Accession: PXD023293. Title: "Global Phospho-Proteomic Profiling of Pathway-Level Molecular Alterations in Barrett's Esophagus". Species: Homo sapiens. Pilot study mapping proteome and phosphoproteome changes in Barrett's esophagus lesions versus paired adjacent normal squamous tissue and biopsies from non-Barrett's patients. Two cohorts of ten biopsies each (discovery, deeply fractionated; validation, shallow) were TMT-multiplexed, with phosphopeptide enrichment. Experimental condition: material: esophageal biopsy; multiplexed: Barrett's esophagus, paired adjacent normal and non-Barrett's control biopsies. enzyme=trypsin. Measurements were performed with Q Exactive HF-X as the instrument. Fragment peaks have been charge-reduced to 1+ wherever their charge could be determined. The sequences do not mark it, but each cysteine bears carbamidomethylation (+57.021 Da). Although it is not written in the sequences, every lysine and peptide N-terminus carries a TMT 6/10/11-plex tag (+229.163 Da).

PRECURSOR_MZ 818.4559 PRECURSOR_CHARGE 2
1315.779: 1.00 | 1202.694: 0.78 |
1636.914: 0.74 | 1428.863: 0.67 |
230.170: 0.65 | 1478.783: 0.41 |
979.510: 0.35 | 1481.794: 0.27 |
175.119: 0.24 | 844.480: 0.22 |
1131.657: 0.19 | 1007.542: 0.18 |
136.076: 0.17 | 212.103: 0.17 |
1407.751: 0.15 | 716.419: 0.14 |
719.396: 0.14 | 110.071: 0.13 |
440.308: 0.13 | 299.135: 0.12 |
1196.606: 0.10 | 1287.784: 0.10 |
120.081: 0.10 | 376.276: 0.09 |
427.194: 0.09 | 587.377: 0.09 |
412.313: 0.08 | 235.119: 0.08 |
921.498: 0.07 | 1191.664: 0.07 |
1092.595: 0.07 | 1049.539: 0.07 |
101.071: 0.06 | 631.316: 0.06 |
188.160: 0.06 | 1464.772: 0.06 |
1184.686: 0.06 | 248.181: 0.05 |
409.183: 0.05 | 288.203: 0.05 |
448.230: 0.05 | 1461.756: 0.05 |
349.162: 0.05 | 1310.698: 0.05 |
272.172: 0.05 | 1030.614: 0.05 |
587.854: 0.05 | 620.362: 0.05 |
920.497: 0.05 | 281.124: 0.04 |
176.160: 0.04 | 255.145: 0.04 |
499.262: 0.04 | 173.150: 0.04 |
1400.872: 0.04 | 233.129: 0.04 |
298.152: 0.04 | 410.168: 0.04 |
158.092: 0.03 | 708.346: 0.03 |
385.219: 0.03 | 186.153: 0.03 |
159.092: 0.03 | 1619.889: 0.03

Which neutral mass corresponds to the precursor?
The value is 1634.897 Da, the product of (m/z − 1.00728) and 2.

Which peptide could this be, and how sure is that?
PLFEQYINNLR
How sure: very high

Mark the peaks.
175.12 (y1+), 288.20 (y2+), 920.50 (y7+), 1049.54 (y8+), 1196.61 (y9+), 440.31 (b2+), 587.38 (b3+), 716.42 (b4+), 844.48 (b5+), 1007.54 (b6+), 158.09 (y1-NH3+), 385.22 (y3-NH3+), 499.26 (y4-NH3+), 412.31 (a2+), 101.07 (imm Q), 120.08 (imm F), 136.08 (imm Y), 230.17 (tag ion)

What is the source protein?
Keratin, type II cytoskeletal 5 (KRT5, P13647), residues 217 to 227 (not unique: other genes encoding it, 3).